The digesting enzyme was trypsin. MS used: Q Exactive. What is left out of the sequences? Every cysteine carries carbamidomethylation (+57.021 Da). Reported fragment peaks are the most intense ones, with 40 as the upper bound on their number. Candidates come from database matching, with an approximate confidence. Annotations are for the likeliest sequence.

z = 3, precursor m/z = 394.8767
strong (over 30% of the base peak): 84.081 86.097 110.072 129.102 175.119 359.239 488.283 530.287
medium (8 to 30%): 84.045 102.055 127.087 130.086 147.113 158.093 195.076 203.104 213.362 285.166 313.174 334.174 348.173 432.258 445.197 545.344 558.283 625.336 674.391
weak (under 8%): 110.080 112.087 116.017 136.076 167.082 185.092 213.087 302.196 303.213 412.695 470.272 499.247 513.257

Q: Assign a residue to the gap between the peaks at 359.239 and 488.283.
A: Between the peaks lies a gap of 129.044, matching glutamate (E), for which the residue mass is 129.043.

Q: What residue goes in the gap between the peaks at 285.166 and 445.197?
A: The two peaks differ by 160.031; this matches cysteine (C) with carbamidomethylation, residue mass 160.031.

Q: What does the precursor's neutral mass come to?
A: In daltons, 1181.608, from (m/z − 1.00728) × 3.

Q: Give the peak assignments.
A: 175.119 -> y1 +R; 359.239 -> y3 +AL; 488.283 -> y4 +E; 625.336 -> y5 +H; 313.174 -> y5²⁺; 285.166 -> b2 +RQ; 445.197 -> b3 +C; 558.283 -> b4 +L; 348.173 -> b5²⁺ +H; 412.695 -> b6²⁺ +E; 158.093 -> y1-NH3; 470.272 -> y4-H2O; 530.287 -> a4; 84.045 -> immonium E-H2O; 86.097 -> immonium L/I; 102.055 -> immonium E; 110.072 -> immonium H; 112.087 -> immonium R-NH3

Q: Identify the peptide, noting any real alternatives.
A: RQCLHEALR
Estimated confidence: 0.99

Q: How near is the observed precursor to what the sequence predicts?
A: The m/z should be 394.8769 in theory, so the error is -0.4 ppm.

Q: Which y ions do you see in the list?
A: y1, y3, y4 and y5.